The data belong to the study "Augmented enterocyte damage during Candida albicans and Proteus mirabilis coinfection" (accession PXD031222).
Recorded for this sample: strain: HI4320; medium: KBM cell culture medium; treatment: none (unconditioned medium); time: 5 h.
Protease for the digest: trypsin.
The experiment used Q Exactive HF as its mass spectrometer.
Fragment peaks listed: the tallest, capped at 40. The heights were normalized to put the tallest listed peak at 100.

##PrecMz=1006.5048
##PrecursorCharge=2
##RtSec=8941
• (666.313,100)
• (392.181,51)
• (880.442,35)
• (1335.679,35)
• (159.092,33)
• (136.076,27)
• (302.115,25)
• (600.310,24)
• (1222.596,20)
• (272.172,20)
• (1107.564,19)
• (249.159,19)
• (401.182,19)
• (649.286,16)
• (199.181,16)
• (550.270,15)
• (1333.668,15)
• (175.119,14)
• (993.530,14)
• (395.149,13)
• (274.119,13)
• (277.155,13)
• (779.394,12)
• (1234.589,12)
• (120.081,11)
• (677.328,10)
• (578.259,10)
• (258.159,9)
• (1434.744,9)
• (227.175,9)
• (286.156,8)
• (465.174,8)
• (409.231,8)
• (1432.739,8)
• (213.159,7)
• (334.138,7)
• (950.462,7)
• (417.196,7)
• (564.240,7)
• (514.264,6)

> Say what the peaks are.
y1 = 175.119 | y2 = 272.172 | y3 = 409.231 | y5 = 666.313 | y6 = 779.394 | y7 = 880.442 | y8 = 993.530 | y9 = 1107.564 | y10 = 1222.596 | y11 = 1335.679 | y12 = 1434.744 | b2 = 277.155 | b3 = 392.181 | b4 = 578.259 | b5 = 677.328 | y5-17 = 649.286 | a2 = 249.159 | int. VL = 213.159 | int. WV-28 = 258.159 | int. DW-28 = 274.119 | int. WV = 286.156 | int. DW = 302.115 | int. PC[Carbamidomethyl]H = 395.149 | int. DWV = 401.182 | int. YDW = 465.174 | int. DWVL = 514.264 | int. YDWV = 564.240 | Y immonium = 136.076 | W immonium = 159.092

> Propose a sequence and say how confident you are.
LYDWVLDNITIPC[Carbamidomethyl]HPR
How sure: 99%

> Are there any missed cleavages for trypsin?
None were missed.